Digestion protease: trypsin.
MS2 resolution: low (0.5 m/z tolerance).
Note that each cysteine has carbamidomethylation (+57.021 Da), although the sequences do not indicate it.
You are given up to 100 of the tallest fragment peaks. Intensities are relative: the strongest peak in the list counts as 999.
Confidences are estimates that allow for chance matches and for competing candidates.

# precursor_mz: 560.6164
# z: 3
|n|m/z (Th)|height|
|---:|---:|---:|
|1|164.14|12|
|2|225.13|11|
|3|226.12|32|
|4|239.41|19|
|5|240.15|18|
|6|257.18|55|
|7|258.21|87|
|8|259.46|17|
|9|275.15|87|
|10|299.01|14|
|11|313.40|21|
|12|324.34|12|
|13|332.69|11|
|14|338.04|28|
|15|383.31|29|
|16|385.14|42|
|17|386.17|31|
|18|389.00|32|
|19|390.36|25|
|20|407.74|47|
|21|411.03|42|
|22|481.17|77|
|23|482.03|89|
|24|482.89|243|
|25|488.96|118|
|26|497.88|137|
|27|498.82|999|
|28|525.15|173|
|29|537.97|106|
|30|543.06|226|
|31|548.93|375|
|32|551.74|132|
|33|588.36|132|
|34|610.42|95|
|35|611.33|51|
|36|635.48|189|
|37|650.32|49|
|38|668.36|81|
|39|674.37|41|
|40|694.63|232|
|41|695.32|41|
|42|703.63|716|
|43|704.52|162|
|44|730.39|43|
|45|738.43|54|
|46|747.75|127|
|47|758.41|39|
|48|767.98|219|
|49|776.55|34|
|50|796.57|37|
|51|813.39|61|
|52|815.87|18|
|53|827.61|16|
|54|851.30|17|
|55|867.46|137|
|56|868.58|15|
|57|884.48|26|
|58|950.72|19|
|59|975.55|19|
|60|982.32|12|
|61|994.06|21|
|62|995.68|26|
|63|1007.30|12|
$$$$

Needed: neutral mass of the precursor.
1678.827 Da, where the mass equals 3 times (m/z − 1.00728).

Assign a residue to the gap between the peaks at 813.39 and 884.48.
The distance between the peaks is 71.09, which fits the residue mass of alanine (A), 71.04.

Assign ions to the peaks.
275.15 is y2 +QK, 588.36 is y5 +PSE, 813.39 is y7 +PK, 884.48 is y8 +A, 635.48 is y11^2 +KEQ, 747.75 is y13^2 +SH, 498.82 is y13^3, 668.36 is b6, 867.46 is b8 +QA, 482.89 is b9^2 +P, 703.63 is b13^2, 257.18 is y2-H2O, 258.21 is y2-NH3, 497.88 is y9-H2O^2, 738.43 is y13-H2O^2, 650.32 is b6-H2O, 537.97 is b10-H2O^2, 694.63 is b13-H2O^2, 758.41 is b14-H2O^2, 868.58 is b8 isotope

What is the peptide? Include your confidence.
1) ADSHKEQAPKPSEQK (0.99)

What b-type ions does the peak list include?
b6, b8, b9 and b13.

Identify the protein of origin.
Protein PRRC2B (PRRC2B, Q5JSZ5), residues 1711 to 1725.